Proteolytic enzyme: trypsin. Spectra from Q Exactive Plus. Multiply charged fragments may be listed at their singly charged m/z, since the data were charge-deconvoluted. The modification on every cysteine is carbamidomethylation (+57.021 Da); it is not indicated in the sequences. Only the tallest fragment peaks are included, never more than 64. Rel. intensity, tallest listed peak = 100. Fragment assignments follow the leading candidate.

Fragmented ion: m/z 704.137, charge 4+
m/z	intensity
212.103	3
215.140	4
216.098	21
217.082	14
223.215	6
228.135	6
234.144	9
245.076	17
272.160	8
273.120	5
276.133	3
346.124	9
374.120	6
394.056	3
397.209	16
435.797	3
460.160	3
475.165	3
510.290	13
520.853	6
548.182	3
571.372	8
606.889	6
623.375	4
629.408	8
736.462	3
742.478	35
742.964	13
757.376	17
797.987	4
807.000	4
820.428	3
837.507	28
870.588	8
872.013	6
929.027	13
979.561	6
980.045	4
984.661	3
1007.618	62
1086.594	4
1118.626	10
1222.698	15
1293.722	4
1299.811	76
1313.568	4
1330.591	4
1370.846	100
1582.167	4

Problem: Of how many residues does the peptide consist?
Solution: It has 26 residues.

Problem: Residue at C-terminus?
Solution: Lysine, symbol K.

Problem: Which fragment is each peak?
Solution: y5 = 629.408, y7 +KI = 870.588, y7^2 = 435.797, y9^2 +GL = 520.853, y10^2 +T = 571.372, y11^2 +A = 606.889, y12 +S = 1299.811, y13 +A = 1370.846, y14^2 +I = 742.478, y15^2 +E = 807.000, y17^2 +DE = 929.027, y18^2 +T = 979.561, y20^2 +DV = 1086.594, b7 = 757.376, b12 = 1330.591, y15-H2O^2 = 797.987, b12-NH3 = 1313.568, NT internal = 216.098, TD internal = 217.082, LN internal = 228.135, ED internal = 245.076, IAS internal = 272.160, TED internal = 346.124, DEE internal = 374.120, TDEE internal = 475.165

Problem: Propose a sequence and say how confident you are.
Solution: ALLNTEDVTDEEIASATGLKINIVRK - 99%